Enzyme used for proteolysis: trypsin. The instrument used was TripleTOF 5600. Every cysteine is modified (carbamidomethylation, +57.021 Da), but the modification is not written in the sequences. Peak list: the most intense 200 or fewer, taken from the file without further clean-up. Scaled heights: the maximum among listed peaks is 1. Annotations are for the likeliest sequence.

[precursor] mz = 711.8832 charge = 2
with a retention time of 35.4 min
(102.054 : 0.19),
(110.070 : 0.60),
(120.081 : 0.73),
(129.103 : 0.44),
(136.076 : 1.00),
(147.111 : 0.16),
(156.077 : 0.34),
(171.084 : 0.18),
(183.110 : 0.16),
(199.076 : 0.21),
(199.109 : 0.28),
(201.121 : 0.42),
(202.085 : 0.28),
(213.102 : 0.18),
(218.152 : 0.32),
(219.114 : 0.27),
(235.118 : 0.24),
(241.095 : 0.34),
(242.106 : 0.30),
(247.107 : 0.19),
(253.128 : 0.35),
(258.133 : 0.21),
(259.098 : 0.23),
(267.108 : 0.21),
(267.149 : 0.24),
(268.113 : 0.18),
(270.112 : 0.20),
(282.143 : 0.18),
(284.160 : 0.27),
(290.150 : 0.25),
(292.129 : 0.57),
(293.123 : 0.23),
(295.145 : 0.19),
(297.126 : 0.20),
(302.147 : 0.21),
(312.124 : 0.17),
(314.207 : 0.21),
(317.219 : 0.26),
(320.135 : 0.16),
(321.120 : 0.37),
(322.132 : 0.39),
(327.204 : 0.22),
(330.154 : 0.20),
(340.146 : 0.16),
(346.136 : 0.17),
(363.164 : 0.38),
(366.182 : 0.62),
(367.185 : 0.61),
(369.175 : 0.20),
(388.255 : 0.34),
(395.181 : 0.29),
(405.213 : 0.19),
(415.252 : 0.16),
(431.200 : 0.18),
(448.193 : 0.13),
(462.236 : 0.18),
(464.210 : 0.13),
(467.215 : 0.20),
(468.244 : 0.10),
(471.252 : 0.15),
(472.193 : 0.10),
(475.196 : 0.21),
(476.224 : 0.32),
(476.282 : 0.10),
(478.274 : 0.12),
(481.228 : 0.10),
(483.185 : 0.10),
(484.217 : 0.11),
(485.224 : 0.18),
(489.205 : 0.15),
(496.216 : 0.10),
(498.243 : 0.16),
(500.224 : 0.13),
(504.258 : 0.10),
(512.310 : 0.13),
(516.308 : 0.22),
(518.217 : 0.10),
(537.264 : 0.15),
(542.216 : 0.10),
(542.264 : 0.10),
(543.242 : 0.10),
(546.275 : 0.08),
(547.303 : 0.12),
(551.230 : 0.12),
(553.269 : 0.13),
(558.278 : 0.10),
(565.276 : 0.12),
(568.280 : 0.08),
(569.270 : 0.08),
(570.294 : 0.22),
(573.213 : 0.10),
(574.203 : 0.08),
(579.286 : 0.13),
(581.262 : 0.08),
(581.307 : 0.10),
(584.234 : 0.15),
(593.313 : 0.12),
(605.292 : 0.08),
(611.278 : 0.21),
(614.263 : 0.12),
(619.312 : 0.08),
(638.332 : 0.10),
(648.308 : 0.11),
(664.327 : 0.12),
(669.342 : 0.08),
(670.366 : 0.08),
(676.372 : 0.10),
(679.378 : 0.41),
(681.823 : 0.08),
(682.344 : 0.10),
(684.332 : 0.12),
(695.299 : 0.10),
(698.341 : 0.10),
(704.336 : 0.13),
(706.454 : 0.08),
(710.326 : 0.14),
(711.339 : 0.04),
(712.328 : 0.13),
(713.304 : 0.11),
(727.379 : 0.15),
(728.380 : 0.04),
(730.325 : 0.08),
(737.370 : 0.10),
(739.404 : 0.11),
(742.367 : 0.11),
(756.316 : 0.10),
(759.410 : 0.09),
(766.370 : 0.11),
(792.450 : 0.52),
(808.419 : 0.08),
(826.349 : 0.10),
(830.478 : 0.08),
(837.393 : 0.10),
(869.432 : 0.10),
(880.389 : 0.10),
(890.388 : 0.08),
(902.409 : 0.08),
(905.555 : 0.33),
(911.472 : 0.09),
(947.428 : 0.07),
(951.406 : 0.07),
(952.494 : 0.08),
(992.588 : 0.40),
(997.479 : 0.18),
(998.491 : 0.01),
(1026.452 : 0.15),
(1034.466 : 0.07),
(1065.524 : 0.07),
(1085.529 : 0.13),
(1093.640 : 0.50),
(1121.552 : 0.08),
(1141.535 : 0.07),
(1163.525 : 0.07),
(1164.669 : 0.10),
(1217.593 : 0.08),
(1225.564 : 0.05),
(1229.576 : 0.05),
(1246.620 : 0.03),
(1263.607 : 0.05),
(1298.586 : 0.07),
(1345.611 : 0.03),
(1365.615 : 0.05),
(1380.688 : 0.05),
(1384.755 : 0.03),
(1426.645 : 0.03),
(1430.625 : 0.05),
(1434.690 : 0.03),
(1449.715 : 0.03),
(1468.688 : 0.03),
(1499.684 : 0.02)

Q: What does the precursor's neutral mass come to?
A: First m/z − 1.00728, then × 2: 1421.752 Da.

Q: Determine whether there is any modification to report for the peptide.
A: No modification to report.

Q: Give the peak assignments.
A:
| m/z | ion |
|---|---|
| 129.103 | y1-H2O |
| 136.076 | Imm-Y |
| 147.111 | y1 |
| 201.121 | y2-NH3 |
| 218.152 | y2 |
| 241.095 | b3-H2O |
| 312.124 | b4-H2O |
| 314.207 | internal-SLL |
| 317.219 | y3 |
| 363.164 | internal-YQA |
| 388.255 | y4 |
| 405.213 | internal-LYQ |
| 462.236 | internal-YQAV |
| 516.308 | y5 |
| 518.217 | b6 |
| 679.378 | y6 |
| 792.450 | y7 |
| 905.555 | y8 |
| 992.588 | y9 |
| 1093.640 | y10 |
| 1164.669 | y11 |

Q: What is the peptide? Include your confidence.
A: GSNATSLLYQAVAK
Estimated confidence: 0.99

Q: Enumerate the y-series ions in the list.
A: y1, y2, y3, y4, y5, y6, y7, y8, y9, y10 and y11.

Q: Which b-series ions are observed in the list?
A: b6.